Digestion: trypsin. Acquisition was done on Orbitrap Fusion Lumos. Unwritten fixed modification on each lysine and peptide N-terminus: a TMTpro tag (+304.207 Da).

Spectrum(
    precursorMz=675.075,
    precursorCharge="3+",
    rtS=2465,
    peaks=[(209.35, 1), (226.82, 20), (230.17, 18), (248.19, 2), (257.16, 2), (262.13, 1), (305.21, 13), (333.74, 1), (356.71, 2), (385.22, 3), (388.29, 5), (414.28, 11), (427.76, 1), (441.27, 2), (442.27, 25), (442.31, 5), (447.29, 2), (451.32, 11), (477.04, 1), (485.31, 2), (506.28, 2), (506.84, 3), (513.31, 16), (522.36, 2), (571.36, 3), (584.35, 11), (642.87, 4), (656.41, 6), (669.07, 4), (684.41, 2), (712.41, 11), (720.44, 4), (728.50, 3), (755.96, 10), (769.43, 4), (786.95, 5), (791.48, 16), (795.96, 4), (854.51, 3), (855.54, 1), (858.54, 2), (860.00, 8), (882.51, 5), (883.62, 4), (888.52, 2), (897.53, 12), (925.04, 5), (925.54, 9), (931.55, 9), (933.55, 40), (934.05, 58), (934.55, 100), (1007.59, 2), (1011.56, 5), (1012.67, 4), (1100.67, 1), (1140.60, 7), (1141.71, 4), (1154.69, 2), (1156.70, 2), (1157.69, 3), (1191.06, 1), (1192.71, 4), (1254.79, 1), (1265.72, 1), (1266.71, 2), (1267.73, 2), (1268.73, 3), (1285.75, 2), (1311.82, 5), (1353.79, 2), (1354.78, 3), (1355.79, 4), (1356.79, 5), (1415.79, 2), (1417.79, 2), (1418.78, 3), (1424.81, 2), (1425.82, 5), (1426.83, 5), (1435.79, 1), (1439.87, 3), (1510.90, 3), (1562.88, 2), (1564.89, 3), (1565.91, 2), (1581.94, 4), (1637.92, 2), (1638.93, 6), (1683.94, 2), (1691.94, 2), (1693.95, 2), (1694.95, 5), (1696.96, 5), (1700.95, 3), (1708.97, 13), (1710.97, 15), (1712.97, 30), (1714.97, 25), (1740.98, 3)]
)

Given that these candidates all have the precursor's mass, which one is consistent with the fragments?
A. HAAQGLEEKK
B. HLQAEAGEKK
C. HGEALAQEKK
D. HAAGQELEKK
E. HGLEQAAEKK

Best fit: A

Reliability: 99%
Peak identities: 257.16 = b2^2+, 305.21 = cleaved tag, 356.71 = b4^2+, 385.22 = b5^2+, 414.28 = a1, 442.27 = b1, 442.31 = y2^2+, 451.32 = y1, 485.31 = a2, 506.28 = b7^2+, 506.84 = y3^2+, 513.31 = b2, 571.36 = y4^2+, 584.35 = b3, 656.41 = y6^2+, 669.07 = precursor-H2O^3+, 684.41 = a4, 712.41 = b4, 720.44 = y7^2+, 755.96 = y8^2+, 769.43 = b5, 786.95 = b9^2+, 791.48 = y9^2+, 854.51 = a6, 882.51 = b6, 883.62 = y2, 1011.56 = b7, 1012.67 = y3, 1140.60 = b8, 1141.71 = y4, 1254.79 = y5, 1311.82 = y6, 1439.87 = y7, 1510.90 = y8, 1581.94 = y9